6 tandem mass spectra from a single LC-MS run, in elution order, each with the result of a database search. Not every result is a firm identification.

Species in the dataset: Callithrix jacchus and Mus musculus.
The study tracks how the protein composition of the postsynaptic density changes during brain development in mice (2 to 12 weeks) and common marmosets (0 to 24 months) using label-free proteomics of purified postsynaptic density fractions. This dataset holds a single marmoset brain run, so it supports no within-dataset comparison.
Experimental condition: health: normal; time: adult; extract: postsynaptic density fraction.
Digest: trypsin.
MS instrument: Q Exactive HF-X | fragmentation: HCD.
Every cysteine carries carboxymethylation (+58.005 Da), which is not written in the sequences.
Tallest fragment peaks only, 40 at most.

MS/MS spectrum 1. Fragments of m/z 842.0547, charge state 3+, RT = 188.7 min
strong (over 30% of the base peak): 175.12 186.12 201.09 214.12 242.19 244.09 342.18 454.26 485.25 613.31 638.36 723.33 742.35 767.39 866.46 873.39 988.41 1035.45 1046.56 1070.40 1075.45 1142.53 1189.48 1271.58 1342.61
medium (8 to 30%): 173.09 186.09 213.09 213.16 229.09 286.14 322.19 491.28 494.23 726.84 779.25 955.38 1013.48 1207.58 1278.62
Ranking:
  LKPDPPQQTNSQNSDMEQYFR as its M+1 isotope: low, 45%
  LKPDPPQQTN(deam)SQNSDMEQYFR: very low, 35%
  LKPDPPQQ(deam)TNSQNSDMEQYFR: very low, 10%
  LKPDPPQ(deam)QTNSQNSDMEQYFR: very low, 5%
Peaks accounted for, taking the likeliest candidate: 1189.48: y9, 1075.45: y8, 242.19: b2, 873.39: y6, 175.12: y1, 988.41: y7, 613.31: y4, 454.26: b4, 742.35: y5, 1035.45: y17^2, 485.25: y3, 322.19: y2

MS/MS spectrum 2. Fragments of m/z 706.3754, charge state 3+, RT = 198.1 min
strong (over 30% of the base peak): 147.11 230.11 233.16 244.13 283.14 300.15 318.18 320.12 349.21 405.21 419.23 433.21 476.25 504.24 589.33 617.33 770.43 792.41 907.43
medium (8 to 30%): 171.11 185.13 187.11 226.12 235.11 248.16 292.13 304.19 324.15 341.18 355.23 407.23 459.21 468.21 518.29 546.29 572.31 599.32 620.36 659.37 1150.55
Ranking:
  TQVPSGPEPPEPAAVAGAEALK as its M+1 isotope: very low, 25%
  YQILNNEVFAILNKYM(ox)K: very low, 10%
Peaks accounted for, taking the likeliest candidate: 230.11: b2, 147.11: y1, 659.37: y7

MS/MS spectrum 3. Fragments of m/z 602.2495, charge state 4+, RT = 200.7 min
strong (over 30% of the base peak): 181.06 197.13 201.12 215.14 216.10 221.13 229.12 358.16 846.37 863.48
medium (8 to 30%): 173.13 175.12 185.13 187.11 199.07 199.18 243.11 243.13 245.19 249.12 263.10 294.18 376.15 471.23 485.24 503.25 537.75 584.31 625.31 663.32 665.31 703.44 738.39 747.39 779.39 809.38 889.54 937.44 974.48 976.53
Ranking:
  SQLECHSDQN(deam)MHQAEEWFK: medium, 80%
  SQLECHSDQ(deam)NMHQAEEWFK: very low, 10%
Peaks accounted for, taking the likeliest candidate: 216.10: b2, 294.18: y2, 809.38: y6, 937.44: y7, 199.07: b2-NH3, 537.75: y8^2

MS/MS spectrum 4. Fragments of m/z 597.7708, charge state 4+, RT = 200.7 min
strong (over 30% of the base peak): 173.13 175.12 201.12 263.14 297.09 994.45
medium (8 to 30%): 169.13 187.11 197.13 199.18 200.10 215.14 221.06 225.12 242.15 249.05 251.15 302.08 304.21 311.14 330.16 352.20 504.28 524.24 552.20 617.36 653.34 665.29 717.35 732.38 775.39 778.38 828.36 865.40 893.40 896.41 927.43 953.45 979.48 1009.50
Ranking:
  ASCYGQMERPEVPMHTLHPF: low, 60%
Peaks accounted for: 263.14: y2, 302.08: b3-H2O, 979.48: y8, 953.45: y16^2

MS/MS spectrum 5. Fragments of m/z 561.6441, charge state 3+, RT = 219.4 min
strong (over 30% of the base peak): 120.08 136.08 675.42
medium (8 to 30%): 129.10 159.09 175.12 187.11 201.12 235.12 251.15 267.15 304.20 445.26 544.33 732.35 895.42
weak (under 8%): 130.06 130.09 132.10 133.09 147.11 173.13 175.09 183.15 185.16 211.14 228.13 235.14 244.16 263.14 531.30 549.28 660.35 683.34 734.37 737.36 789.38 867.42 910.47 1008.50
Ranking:
  KVTICEYLPPHLVI: medium, 75%
Peaks accounted for: 136.08: imm(Y), 675.42: y6, 544.33: internal PPHLV, 895.42: b7, 732.35: b6, 445.26: internal LPPH, 132.10: y1, 1008.50: b8, 211.14: b2-NH3, 867.42: a7

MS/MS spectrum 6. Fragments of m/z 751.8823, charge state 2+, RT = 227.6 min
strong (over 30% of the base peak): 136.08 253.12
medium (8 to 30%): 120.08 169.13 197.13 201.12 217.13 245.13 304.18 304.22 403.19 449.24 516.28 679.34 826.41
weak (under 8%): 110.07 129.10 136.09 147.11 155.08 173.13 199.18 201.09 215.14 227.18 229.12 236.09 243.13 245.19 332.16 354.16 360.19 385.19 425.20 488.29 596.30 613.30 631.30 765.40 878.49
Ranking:
  DIPFSAIYFPVYA: fairly high, 85%
Precursor mass error: +0.5 ppm | Explained intensity: 73% | Bond coverage: 5 of 12
Peaks accounted for: 136.08: imm(Y), 253.12: y2, 201.12: a2, 197.13: internal PV, 120.08: imm(F), 169.13: internal PV-CO, 449.24: y4, 679.34: internal PFSAIY, 245.13: internal PF, 403.19: internal PFSA, 516.28: internal PFSAI, 217.13: internal PF-CO, 332.16: internal PFS, 360.19: internal PVY, 229.12: b2, 631.30: b6, 613.30: b6-H2O, 596.30: y5